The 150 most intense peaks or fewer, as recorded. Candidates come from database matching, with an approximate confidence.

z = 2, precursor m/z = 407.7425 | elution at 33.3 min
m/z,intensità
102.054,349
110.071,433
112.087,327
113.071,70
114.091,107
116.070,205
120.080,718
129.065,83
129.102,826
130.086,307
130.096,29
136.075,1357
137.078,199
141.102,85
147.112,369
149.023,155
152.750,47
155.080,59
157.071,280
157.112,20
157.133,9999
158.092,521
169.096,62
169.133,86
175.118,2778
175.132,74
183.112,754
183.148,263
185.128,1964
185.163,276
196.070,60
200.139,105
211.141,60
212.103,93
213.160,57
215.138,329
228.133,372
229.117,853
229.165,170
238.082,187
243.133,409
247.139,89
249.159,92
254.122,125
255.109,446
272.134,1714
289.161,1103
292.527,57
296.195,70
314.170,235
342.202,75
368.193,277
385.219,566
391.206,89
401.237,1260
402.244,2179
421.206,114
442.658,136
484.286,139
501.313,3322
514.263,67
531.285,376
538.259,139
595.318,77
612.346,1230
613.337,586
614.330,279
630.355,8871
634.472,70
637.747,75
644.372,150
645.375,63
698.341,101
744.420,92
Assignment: AIEVINR - probable or AIEVLNR - outside chance
The sequence fits with Ile and with Leu.
Molecular formula: C35H63N11O11; Calculated monoisotopic mass: 813.4709 Da; Matched intensity: 76%; Bonds covered: 5 of 6; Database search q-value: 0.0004; Order not fixed by the main ion series: A1-I2
Peak identities for the first candidate:
175.118: y1+
289.161: y2+
402.244: y3+
501.313: y4+
630.355: y5+
185.128: b2+
314.170: b3+
158.092: y1-NH3+
272.134: y2-NH3+
385.219: y3-NH3+
484.286: y4-NH3+
612.346: y5-H2O+
157.133: a2+
185.163: int. VI-CO
200.139: int. IN-CO
213.160: int. VI
215.138: int. IE-CO
228.133: int. IN
229.117: int. EV
243.133: int. IE
342.202: int. IEV
102.054: E immonium
112.087: R-NH3 immonium

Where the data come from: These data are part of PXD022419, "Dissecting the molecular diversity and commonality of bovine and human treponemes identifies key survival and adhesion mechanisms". The sample: material: cell pellet. Digestion: trypsin. Measured on Q Exactive.